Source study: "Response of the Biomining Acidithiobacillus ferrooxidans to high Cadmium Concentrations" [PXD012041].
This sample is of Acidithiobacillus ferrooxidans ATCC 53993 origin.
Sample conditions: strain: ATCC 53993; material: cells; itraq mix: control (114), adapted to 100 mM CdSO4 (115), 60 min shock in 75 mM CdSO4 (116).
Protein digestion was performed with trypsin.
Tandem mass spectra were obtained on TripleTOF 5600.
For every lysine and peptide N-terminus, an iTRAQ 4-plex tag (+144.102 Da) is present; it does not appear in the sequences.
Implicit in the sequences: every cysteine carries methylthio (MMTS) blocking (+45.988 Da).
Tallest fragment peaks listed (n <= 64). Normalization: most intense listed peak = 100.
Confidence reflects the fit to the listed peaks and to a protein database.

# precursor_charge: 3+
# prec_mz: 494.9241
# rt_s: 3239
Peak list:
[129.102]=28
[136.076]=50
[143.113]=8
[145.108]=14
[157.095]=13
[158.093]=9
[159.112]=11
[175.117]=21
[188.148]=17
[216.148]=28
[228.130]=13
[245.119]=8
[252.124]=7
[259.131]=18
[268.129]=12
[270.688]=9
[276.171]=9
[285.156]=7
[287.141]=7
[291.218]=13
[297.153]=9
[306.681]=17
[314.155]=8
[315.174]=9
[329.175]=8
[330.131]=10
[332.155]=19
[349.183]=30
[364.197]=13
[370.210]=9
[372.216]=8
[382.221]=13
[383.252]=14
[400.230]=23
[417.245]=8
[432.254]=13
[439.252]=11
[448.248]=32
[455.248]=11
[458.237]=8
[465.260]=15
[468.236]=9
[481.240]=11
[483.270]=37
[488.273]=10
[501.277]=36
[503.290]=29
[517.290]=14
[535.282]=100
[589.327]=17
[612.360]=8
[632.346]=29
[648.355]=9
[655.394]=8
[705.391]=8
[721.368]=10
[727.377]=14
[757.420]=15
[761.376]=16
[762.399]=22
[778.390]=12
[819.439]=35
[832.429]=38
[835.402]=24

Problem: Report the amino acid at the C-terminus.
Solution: R, that is, arginine.

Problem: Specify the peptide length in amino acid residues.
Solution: Residues: 14.

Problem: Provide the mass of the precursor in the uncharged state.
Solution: 1481.750 Da = 3 × (m/z − 1.00728).

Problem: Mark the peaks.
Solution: 175.117 y1 +R | 349.183 y3 +SS | 448.248 y4 +V | 535.282 y5 +S | 648.355 y6 +L | 705.391 y7 +G | 762.399 y8 +G | 819.439 y9 +G | 216.148 b1 +A | 400.230 b3 +PS | 501.277 b4 +T | 721.368 b6 +YG | 778.390 b7 +G | 835.402 b8 +G | 158.093 y1-NH3 | 332.155 y3-NH3 | 382.221 b3-H2O | 483.270 b4-H2O | 188.148 a1 | 285.156 internal GGGL | 136.076 immonium Y | 145.108 whole tag

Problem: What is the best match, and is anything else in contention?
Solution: APSTYGGGLSVSSR 0.99
Likely interfering peptide: VRPDDPATALER [z=3] - 417.245 y3 | 589.327 y5 | 612.360 b4 | 757.420 y7